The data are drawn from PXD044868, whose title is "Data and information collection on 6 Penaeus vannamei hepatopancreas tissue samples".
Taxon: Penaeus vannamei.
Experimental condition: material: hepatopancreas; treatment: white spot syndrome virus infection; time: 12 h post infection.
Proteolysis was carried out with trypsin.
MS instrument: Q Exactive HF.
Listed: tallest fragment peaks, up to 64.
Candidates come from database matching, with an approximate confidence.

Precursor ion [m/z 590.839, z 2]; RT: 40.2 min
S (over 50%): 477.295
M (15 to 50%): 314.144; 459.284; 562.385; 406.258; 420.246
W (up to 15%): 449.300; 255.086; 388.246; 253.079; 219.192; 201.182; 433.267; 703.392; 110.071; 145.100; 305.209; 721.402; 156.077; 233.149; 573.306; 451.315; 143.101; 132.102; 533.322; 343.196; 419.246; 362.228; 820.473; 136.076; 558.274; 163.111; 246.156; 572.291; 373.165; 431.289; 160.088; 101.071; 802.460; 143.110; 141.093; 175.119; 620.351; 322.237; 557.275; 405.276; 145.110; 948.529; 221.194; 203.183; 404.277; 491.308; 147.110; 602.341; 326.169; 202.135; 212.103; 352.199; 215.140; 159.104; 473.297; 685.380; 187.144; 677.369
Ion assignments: 132.102: y1 +L, 233.149: y2 +T, 533.322: b2 +(itraq8)-DL, 620.351: b3 +S, 721.402: b4 +T, 820.473: b5 +V, 948.529: b6 +Q, 215.140: y2-H2O, 343.196: y3-H2O, 602.341: b3-H2O, 703.392: b4-H2O, 802.460: b5-H2O, 101.071: Imm-Q
Shortlist: {"(itraq8)-DLSTVQTL": "90%"}
Chemical formula: C44[13C]7H89N12[15N]O18
Calculated mass: 1179.6654 Da
Bonds covered: 6 of 7
Protein: Spectrin alpha chain (C7M84_018870, A0A3R7LUE4)
Taxon: Penaeus vannamei
Neutral mass: 1179.663 Da
Order not fixed by the main ion series: D1-L2